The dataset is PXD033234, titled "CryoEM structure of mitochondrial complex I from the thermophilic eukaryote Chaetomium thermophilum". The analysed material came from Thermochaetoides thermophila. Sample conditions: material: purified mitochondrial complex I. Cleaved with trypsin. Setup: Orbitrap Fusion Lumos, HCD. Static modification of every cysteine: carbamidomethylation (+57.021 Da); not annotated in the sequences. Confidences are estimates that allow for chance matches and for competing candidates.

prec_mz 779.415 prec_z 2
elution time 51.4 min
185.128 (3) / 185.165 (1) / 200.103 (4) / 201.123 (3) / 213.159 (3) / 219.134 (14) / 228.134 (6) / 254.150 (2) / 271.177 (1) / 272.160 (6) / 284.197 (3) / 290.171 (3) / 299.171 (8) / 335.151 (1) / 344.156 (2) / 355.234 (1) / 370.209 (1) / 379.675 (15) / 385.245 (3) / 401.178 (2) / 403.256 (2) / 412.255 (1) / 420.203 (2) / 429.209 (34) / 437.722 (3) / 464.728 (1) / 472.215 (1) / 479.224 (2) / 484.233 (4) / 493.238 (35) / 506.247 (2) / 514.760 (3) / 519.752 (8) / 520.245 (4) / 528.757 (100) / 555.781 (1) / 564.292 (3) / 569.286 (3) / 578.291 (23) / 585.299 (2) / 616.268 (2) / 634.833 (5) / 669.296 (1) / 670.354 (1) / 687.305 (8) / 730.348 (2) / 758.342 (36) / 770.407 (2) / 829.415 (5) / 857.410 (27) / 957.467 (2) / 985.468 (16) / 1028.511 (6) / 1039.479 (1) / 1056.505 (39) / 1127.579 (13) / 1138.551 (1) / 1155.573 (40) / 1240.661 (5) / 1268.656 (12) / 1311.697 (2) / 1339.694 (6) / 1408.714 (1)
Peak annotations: 219.13 y2; 290.17 y3; 403.26 y4; 401.18 b3; 472.22 b4; 616.27 b6; 687.31 b7; 758.34 b8; 379.68 b8++; 857.41 b9; 429.21 b9++; 985.47 b10; 493.24 b10++; 1056.51 b11; 528.76 b11++; 1155.57 b12; 578.29 b12++; 1268.66 b13; 634.83 b13++; 1339.69 b14; 670.35 b14++; 201.12 y2-H2O; 272.16 y3-H2O; 385.25 y4-H2O; 669.30 b7-H2O; 420.20 b9-H2O++; 484.23 b10-H2O++; 1039.48 b11-NH3; 519.75 b11-H2O++; 520.25 b11-NH3++; 1138.55 b12-NH3; 569.29 b12-H2O++; 1408.71 b15-H2O; 730.35 a8; 829.42 a9; 1028.51 a11; 1127.58 a12; 1240.66 a13; 1311.70 a14; 770.41 p-H2O++; 185.13 int LA; 185.17 int VL-CO; 200.10 int QA; 213.16 int VL; 228.13 int VQ; 284.20 int AVL; 299.17 int AVQ; 355.23 int AVLA; 370.21 int AAVQ; 412.26 int QAVL
Best candidate: REDAGSAAVQAVLASL
Reliability: 0.99
Modifications: none
Formula: C65H112N20O24
Monoisotopic mass: 1556.8158 Da
Cleavages seen: 11 of 15
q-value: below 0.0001
Stretches of unproven order: R1-D3, G5-S6, S15-L16